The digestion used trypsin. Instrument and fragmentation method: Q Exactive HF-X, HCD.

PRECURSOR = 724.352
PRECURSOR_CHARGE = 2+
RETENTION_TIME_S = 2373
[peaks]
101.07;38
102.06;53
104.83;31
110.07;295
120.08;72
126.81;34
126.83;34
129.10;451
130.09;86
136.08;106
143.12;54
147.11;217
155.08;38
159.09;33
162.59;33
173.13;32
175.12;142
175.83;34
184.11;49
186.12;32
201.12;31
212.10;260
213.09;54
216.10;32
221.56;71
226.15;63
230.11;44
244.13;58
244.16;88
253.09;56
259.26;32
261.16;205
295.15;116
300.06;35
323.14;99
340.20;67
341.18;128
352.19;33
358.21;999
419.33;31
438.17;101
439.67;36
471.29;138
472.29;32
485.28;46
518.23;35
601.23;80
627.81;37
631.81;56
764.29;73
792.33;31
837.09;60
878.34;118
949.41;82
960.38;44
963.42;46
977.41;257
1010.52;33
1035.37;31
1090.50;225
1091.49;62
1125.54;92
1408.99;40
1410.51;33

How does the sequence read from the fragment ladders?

For the precursor at m/z 724.352 in charge state 2+, the neutral mass is 1446.689 Da.

y series, read from the C-terminus, starting from water plus a proton (19.018):
y1 147.11: +128.09 = K
y2 261.16: +114.05 = N
y3 358.21: +97.05 = P
y4 471.29: +113.08 = L/I
y? 1010.52: +539.23 = residues left unassigned
y? 1125.54: +115.02 = D
The whole peptide (MH+) lies 322.16 above the last y ion, matching residues left unassigned

b ladder as read from the N-terminus, with a proton (1.007) as the base:
b? 323.14: +322.13 = residues left unassigned
b? 438.17: +115.03 = D
b? 601.23: +163.06 = Y
b? 764.29: +163.06 = Y
b? 878.34: +114.05 = N
b? 977.41: +99.07 = V
b? 1090.50: +113.09 = L/I
Remaining mass between the last b ion and MH+ - H2O: 339.19 = residues left unassigned

These steps get as far as <322.13>DYYNVLPNK, leaving the gaps open. L = Leu or Ile.

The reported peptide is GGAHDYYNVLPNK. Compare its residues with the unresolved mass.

- GGAH: calculated 322.139, observed 322.13
Total: 1446.689 Da calculated, 1446.689 Da from the precursor.

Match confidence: almost certain
Identified fragments:
358.21: y3
129.10: y1-H2O
110.07: H immonium
212.10: internal-PN
977.41: b9
1090.50: b10
147.11: y1
261.16: y2
471.29: y4
341.18: y3-NH3
878.34: b8
295.15: a4
136.08: Y immonium
438.17: b5
323.14: b4
1125.54: y9
130.09: y1-NH3
949.41: a9
601.23: b6
764.29: b7
340.20: y3-H2O
244.13: y2-NH3
631.81: y10(2+)
253.09: internal-HD
184.11: internal-PN-CO
960.38: b9-NH3
439.67: b8(2+)
1010.52: y8